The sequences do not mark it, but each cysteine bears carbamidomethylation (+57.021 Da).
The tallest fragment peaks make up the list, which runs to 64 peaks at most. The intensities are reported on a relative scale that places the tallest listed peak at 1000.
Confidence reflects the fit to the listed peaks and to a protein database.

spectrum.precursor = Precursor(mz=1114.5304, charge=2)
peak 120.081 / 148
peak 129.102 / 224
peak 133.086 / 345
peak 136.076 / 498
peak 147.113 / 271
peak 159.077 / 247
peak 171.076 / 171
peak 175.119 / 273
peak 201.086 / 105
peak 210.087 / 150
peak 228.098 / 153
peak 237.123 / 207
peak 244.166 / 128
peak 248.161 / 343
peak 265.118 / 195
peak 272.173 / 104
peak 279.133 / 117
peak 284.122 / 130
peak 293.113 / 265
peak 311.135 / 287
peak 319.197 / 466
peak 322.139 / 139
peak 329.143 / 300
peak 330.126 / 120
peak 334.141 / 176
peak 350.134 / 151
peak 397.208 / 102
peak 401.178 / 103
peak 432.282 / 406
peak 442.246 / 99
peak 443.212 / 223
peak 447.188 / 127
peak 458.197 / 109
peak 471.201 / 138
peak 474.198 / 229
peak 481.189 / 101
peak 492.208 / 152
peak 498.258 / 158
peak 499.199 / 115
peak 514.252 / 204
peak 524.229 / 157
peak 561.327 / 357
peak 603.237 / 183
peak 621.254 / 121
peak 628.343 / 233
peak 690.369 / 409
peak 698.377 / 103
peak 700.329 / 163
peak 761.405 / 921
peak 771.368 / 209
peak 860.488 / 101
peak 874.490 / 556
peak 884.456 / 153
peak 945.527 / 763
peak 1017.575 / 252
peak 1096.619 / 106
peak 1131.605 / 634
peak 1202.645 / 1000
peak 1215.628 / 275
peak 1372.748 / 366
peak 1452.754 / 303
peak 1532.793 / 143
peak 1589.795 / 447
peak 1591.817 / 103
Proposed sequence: GTSTYEGCGIAWAIAEELATK (99%)
Elemental formula: C97H150N24O34S
Explained intensity: 62%
Bonds covered: 14 of 20
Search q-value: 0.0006
Order not fixed by the main ion series: G1-T2, S3-E6, G7-C8, G9-I10
Annotation: y1-H2O 129.102; Imm-Y 136.076; y1 147.113; b2 159.077; int. AE 201.086; b3-H2O 228.098; int. TY-CO 237.123; y2 248.161; int. TY 265.118; int. YE 293.113; y3 319.197; b4-H2O 329.143; int. YEG 350.134; y4 432.282; int. IAWA 442.246; int. IAEE 443.212; b5-H2O 492.208; y5 561.327; b6-H2O 621.254; y6 690.369; y7 761.405; y8 874.490; y9 945.527; y10 1131.605; y11 1202.645; y13 1372.748; y15 1589.795

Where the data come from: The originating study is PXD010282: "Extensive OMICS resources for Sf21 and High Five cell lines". Species in the dataset: Spodoptera frugiperda and Trichoplusia ni. Conditions of this sample: strain: Sf21; material: cells; extract: tryptic peptides, high pH reversed-phase prefractionated; method: MaxQuant Andromeda peak list, HCD FTMS. Digestion was done with trypsin. Fragment peaks have been charge-reduced to 1+ wherever their charge could be determined.